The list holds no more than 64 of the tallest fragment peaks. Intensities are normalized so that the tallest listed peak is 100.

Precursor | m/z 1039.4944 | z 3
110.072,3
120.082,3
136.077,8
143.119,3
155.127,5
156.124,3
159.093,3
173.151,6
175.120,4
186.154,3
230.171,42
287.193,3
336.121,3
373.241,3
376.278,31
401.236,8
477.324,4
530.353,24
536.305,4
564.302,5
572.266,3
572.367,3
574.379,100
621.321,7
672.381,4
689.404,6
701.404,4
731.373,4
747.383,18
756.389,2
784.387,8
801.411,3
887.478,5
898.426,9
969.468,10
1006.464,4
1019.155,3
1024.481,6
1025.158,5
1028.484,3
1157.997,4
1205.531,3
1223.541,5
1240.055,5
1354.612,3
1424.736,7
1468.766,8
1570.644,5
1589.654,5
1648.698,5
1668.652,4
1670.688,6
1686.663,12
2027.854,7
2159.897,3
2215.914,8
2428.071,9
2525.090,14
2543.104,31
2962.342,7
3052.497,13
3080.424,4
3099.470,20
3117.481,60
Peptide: [TMT6plex]-GNYGYNAASGEYGDLVEMGVLDPTK[TMT6plex] plus a potassium ion in place of a proton (+37.956 Da), site not determined
Confidence: 0.90
Annotation:
  376.278 y1
  477.324 y2
  574.379 y3
  689.404 y4
  287.193 b1
  401.236 b2
  564.302 b3
  621.321 b4
  784.387 b5
  898.426 b6
  969.468 b7
  1686.663 b14
  2027.854 b17
  2215.914 b19
  2428.071 b21
  2543.104 b22
  672.381 y4-NH3
  1240.055 y21-NH3²⁺
  1668.652 b14-H2O
  2525.090 b22-H2O
  373.241 a2
  536.305 a3
  756.389 a5
  136.077 imm Y
  230.171 intact tag

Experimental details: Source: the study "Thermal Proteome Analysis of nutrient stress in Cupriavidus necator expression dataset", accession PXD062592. The biological source of the sample is Cupriavidus necator H16. Conditions of this sample: strain: H16; material: cells. Cleaved with trypsin. The data come from Q Exactive. Fragment peaks have been charge-reduced to 1+ wherever their charge could be determined.